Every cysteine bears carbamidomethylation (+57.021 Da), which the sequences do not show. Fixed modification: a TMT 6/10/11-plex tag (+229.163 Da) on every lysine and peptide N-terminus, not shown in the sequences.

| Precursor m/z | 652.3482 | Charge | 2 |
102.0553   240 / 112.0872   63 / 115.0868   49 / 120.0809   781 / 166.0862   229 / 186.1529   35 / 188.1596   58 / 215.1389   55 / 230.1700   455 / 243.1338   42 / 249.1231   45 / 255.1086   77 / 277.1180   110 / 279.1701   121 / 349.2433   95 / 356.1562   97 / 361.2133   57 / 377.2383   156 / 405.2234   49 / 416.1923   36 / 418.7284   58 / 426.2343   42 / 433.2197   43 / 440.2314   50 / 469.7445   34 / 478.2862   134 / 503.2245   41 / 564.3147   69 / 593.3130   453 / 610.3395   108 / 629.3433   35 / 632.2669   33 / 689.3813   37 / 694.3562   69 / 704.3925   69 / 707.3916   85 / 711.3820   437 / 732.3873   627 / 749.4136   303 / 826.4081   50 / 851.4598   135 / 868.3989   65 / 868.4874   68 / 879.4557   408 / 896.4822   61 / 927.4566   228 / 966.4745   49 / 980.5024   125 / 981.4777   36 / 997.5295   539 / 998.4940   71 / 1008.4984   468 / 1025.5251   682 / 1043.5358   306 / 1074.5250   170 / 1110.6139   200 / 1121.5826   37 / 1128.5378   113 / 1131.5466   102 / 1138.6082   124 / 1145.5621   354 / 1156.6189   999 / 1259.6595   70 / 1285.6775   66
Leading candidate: FTDRFELF
Probability correct: 0.99
Next best: none close
Mods: only the fixed ones; Molecular formula: C60[13C]4H91N12[15N]O16; Precursor error: +0.6 ppm; Explained intensity: 66%; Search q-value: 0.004; Neutral mass: 1302.682 Da; Peptide ends: one end was not made by the enzyme
Assignments:
immonium F: 120.08
b(6): 1025.53
b(4)-17: 732.39
a(6): 997.53
b(6)-17: 1008.50
whole tag: 230.17
b(3): 593.31
y(5): 711.38
b(5)-17: 879.46
b(4): 749.41
immonium E: 102.06
y(1): 166.09
y(7): 927.46
a(7): 1110.61
b(1): 377.24
b(2): 478.29
b(7): 1138.61
y(2): 279.17
internal FE: 277.12
a(1): 349.24
y(5)-17: 694.36
a(5): 868.49
immonium R-17: 112.09
b(5): 896.48
internal EL-28: 215.14
y(6): 826.41
b(5)-17(2+): 440.23
internal FE-28: 249.12
internal RFE: 433.22
internal EL: 243.13
b(7)-17: 1121.58

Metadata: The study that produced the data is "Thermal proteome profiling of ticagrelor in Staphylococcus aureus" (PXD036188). Taxonomy: Staphylococcus aureus. Two-dimensional thermal proteome profiling (temperature and ticagrelor concentration) was used to find proteins whose stability or abundance changes when Staphylococcus aureus lysate or live cells are exposed to the antiplatelet drug ticagrelor. This was part of a study of drug combinations in Gram-positive bacteria, where ticagrelor synergised with cationic antibiotics. The digestion used trypsin. The mass spectrometer was Q Exactive.